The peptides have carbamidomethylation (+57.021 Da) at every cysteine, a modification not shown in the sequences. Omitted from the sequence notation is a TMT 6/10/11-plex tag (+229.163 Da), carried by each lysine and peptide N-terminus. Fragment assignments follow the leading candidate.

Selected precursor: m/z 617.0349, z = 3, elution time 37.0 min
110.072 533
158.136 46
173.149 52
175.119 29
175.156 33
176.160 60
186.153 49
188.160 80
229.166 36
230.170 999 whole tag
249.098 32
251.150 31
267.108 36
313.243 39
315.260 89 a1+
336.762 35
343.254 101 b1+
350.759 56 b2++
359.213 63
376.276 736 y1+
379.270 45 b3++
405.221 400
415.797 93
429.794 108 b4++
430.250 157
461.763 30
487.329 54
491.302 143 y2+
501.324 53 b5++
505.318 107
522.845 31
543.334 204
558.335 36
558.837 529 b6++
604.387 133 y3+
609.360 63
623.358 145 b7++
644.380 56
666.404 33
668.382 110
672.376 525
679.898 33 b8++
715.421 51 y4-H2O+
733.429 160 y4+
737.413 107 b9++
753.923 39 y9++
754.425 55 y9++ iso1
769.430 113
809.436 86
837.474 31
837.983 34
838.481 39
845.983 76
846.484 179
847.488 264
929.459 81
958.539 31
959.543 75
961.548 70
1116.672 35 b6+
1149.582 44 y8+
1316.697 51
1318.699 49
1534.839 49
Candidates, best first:
- LKGTE[Methyl]DELDK 85%
Elemental formula: C73[13C]12H144N15[15N]3O26 | Monoisotopic mass: 1848.0813 Da | Error: +0.9 ppm | Intensity explained: 46% | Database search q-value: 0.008 | Measured neutral mass: 1848.083 Da | Order not shown by the fragments: none

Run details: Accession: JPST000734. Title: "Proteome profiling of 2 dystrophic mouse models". In terms of species, the sample is from Mus musculus. The protease used was trypsin. Precursors were fragmented using HCD; instrument: Q Exactive.